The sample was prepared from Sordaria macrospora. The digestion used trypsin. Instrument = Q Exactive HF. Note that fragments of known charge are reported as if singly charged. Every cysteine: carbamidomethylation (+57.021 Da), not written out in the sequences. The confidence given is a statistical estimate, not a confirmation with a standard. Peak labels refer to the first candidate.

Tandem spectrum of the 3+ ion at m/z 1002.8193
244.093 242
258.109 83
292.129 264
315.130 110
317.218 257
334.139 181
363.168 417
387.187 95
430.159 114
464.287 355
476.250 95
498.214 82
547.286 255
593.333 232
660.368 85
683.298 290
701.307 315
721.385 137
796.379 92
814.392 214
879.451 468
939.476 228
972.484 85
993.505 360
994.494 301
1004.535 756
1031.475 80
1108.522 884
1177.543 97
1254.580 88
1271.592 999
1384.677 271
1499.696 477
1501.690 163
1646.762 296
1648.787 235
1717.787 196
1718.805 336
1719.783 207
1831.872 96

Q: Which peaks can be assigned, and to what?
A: 244.09 QD internal, 258.11 EQ internal, 292.13 YQ internal, 315.13 b3, 317.22 y3, 334.14 AFD internal, 363.17 AYQ internal, 387.19 DSIA internal, 430.16 b4, 464.29 y4, 476.25 IAYQ internal, 593.33 y5, 683.30 b7-H2O, 701.31 b7, 721.39 y6, 796.38 b8-H2O, 814.39 b8, 879.45 y8, 993.51 y9, 1031.48 b10-NH3, 1108.52 y10, 1254.58 y11-NH3, 1271.59 y11, 1384.68 y12, 1499.70 y13, 1646.76 y14, 1717.79 y15, 1718.81 b16-NH3

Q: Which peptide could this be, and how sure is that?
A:
1. GEQDSIAIAYQIAFDLYDNGTQEFLGK, 0.99